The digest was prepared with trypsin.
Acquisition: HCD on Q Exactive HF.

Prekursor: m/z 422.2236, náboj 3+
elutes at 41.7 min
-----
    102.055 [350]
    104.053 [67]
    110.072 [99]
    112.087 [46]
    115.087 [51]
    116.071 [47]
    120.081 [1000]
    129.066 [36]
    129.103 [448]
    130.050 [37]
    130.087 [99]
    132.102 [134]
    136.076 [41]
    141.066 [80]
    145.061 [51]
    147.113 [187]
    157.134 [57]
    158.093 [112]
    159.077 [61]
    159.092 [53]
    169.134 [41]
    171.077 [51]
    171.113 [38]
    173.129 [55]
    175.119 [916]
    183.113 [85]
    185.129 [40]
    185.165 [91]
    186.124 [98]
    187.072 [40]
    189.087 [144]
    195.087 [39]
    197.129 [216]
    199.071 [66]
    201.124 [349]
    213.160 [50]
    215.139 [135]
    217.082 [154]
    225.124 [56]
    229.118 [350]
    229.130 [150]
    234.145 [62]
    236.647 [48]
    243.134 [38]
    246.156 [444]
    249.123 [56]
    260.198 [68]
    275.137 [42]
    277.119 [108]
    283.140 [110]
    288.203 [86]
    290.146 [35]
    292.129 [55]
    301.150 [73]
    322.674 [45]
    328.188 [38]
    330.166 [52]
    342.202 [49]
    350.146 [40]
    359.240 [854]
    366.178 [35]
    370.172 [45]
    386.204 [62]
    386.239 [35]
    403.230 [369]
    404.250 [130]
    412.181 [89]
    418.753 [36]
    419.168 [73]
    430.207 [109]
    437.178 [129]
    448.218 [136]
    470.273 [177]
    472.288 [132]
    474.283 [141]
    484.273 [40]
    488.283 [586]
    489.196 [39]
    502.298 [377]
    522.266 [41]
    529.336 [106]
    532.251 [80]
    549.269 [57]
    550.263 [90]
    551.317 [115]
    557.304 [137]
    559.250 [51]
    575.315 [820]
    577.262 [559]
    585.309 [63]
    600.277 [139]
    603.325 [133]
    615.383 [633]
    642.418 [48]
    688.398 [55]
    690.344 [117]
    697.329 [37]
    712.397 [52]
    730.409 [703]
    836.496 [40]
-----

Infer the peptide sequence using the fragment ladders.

Taking the precursor at m/z 422.2236 with its charge of 3+, we get a neutral mass of 1263.649 Da.

y ions read from the C-terminal end; the starting point is water plus a proton (19.018):
y1 175.119: +156.101 = R
y2 246.156: +71.037 = A
y3 359.240: +113.084 = L/I
y4 488.283: +129.043 = E
y5 575.315: +87.032 = S
y6 688.398: +113.083 = L/I
MH+ exceeds the last y ion by 576.26, corresponding to a gap (residues unknown)

The b-ion series, read from the N-terminus, with a start of 1.007 (one proton):
b 301.150: +300.143 = a gap (residues unknown)
b 448.218: +147.068 = F
b 577.262: +129.044 = E
b 690.344: +113.082 = L/I

The steps fix [300.143]FELSELAR, where a mass stands for residues that they leave open. Read L as L or I.

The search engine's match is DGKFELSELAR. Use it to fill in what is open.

- DGK: calculated 300.143, observed 300.143
Total: 1263.646 Da calculated, 1263.649 Da from the precursor.

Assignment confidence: 99%
Ion assignments:
| m/z | ion |
|---|---|
| 175.119 | y1+ +R |
| 246.156 | y2+ +A |
| 359.240 | y3+ +L |
| 488.283 | y4+ +E |
| 575.315 | y5+ +S |
| 688.398 | y6+ +L |
| 301.150 | b3+ +DGK |
| 448.218 | b4+ +F |
| 577.262 | b5+ +E |
| 690.344 | b6+ +L |
| 158.093 | y1-NH3+ |
| 229.130 | y2-NH3+ |
| 470.273 | y4-H2O+ |
| 557.304 | y5-H2O+ |
| 283.140 | b3-H2O+ |
| 430.207 | b4-H2O+ |
| 559.250 | b5-H2O+ |
| 145.061 | a2+ |
| 549.269 | a5+ |
| 157.134 | int LA-CO |
| 173.129 | int LS-CO |
| 183.113 | int LS-H2O |
| 185.129 | int LA |
| 186.124 | int GK |
| 189.087 | int SE-CO |
| 199.071 | int SE-H2O |
| 201.124 | int LS |
| 215.139 | int EL-CO |
| 217.082 | int SE |
| 225.124 | int EL-H2O |
| 243.134 | int EL |
| 249.123 | int FE-CO |
| 277.119 | int FE |
| 330.166 | int ELS |
| 102.055 | immonium E |
| 112.087 | immonium R-NH3 |
| 120.081 | immonium F |